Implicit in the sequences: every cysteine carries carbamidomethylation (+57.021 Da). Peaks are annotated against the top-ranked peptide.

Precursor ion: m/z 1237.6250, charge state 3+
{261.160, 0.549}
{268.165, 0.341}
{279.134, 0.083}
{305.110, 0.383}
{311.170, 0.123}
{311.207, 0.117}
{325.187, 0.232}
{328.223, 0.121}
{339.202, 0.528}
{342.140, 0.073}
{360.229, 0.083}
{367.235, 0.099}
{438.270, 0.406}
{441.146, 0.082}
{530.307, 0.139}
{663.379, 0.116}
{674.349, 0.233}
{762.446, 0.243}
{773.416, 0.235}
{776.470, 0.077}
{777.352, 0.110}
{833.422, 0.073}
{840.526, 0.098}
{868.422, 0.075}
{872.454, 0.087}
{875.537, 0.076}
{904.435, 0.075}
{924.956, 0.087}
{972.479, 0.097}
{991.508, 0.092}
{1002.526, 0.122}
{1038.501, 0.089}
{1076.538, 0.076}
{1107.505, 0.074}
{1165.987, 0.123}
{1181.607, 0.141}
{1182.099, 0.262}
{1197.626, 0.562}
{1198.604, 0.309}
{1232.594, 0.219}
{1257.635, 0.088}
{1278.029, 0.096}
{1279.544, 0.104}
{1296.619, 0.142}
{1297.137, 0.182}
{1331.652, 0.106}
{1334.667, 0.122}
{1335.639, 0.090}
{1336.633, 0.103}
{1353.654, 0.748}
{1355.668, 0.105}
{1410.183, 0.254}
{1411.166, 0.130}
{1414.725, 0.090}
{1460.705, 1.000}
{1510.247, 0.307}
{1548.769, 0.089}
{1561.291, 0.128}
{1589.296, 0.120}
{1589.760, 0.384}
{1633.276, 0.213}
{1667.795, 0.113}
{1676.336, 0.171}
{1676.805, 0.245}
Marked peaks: 530.307 = y5 | 872.454 = y8 +NLD | 1197.626 = y11 +PVE | 1334.667 = y12 +H | 1181.607 = y22++ | 1296.619 = y24++ +DD | 1353.654 = y25++ +N | 1410.183 = y26++ +I | 1460.705 = y27++ +T | 1510.247 = y28++ +V | 1589.296 = y30++ +GT | 1676.336 = y32++ +SS | 261.160 = b2 +IF | 360.229 = b3 +V | 1257.635 = b24++ | 1355.668 = b26++ +PV | 972.479 = y18-NH3++ | 1667.795 = y32-NH3++ | 674.349 = b7-H2O | 773.416 = b8-H2O | 1331.652 = b13-H2O | 1297.137 = b25-H2O++ | 1182.099 = y22++ 13C
Best match: IFVSSGTVTINDDSSVQILAEEAHPVENLDVNAAR - 90%
Mods: none
Chemical formula: C159H256N44O58
Calculated mass: 3709.8435 Da
Explained intensity: 48%
Cleavages seen: 14 of 34
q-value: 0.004
Species: Psylliodes chrysocephalus
Observed mass: 3709.853 Da

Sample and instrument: Derived from Psylliodes chrysocephalus. The digesting enzyme was trypsin. Peptides were fragmented with HCD and the spectra were recorded on Q Exactive.